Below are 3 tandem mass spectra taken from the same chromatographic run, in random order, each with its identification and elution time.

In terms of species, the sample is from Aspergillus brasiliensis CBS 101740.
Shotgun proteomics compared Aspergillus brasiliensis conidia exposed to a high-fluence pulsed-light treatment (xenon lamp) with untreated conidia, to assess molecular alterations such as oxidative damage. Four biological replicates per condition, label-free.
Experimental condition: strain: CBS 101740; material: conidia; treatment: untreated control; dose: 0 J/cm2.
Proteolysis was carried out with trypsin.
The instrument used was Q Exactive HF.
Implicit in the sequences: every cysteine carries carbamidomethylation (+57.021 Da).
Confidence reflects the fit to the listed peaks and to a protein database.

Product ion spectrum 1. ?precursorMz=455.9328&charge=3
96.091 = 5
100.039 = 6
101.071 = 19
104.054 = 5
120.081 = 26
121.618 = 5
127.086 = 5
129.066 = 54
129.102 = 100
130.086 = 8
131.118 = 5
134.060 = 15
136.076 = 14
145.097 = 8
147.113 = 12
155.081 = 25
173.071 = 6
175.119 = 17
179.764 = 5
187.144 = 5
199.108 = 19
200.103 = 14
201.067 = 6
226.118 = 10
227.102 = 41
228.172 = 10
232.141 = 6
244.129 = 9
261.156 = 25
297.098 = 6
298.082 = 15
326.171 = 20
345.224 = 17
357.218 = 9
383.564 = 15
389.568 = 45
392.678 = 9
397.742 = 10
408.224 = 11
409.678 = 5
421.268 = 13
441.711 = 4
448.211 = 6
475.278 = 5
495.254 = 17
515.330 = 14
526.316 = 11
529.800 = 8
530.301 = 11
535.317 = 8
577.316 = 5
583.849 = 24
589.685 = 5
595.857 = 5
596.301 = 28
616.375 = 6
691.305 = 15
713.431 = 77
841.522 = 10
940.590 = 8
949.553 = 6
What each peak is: 713.431 (y7), 129.066 (b2), 389.568 (y11(3+)), 583.849 (y11(2+)), 326.171 (int(PEV)), 101.071 (a2), 345.224 (y3), 175.119 (y1), 515.330 (y5), 200.103 (b3), 421.268 (y8(2+)), 526.316 (y10-H2O(2+)), 841.522 (y8), 357.218 (y7(2+)), 940.590 (y9), 535.317 (y10(2+)), 232.141 (y2), 616.375 (y6)
Sequence: GAAPEVKPTGIIGR
Confidence: 0.99
Recorded at 29.3 min

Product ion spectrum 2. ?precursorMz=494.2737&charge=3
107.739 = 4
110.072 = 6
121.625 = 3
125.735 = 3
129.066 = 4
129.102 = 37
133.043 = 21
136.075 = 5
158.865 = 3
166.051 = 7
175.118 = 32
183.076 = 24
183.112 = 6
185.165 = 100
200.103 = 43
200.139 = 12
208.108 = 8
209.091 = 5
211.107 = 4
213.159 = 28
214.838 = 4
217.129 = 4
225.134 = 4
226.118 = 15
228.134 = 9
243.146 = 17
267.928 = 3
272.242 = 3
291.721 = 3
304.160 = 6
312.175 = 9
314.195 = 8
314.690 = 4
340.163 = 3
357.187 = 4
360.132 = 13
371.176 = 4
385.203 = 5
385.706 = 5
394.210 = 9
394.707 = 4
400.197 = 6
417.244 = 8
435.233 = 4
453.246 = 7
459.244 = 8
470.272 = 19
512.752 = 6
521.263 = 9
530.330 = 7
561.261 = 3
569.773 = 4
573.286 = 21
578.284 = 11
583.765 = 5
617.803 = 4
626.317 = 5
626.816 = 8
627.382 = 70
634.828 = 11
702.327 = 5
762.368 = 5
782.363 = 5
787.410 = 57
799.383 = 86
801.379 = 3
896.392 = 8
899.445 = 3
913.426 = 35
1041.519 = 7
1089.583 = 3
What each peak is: 185.165 (a2), 799.383 (y6), 913.426 (y7), 175.118 (y1), 213.159 (b2), 573.286 (y4), 470.272 (int(LNKN)), 243.146 (int(NK)), 200.139 (int(LN-CO)), 634.828 (y10(2+)), 578.284 (y9(2+)), 228.134 (int(LN)), 312.175 (y2), 521.263 (y8(2+)), 459.244 (y3), 896.392 (y7-NH3), 1041.519 (y8), 110.072 (H immonium), 400.197 (y6(2+)), 512.752 (y8-NH3(2+)), 702.327 (y5), 782.363 (y6-NH3), 626.317 (y10-NH3(2+)), 569.773 (y9-NH3(2+)), 357.187 (int(NKN))
Sequence: LVLNKNPENFHR
Confidence: 0.99
Recorded at 20.2 min

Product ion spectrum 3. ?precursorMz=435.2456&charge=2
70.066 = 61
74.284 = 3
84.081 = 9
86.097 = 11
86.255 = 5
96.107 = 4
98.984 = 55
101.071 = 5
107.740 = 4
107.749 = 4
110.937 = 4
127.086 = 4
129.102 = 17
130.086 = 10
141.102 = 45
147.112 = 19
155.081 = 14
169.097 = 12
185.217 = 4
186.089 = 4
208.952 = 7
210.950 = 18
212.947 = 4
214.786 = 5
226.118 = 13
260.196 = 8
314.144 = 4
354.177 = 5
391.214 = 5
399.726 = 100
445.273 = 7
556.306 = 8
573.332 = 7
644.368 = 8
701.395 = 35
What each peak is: 399.726 (y8(2+)), 70.066 (P immonium), 141.102 (a2), 701.395 (y7), 147.112 (y1), 129.102 (y1-H2O), 155.081 (int(PG)), 226.118 (b3), 169.097 (b2), 86.097 (L/I immonium), 130.086 (y1-NH3), 84.081 (K-NH3 immonium), 644.368 (y6), 556.306 (y5-NH3), 260.196 (y2), 573.332 (y5), 445.273 (y4), 354.177 (int(PGAQ)), 101.071 (Q immonium), 391.214 (y8-NH3(2+)), 186.089 (int(QG)), 127.086 (int(PG-CO)), 314.144 (int(QGQ))
Sequence: APGAQGQLK
Confidence: 0.99
Recorded at 6.7 min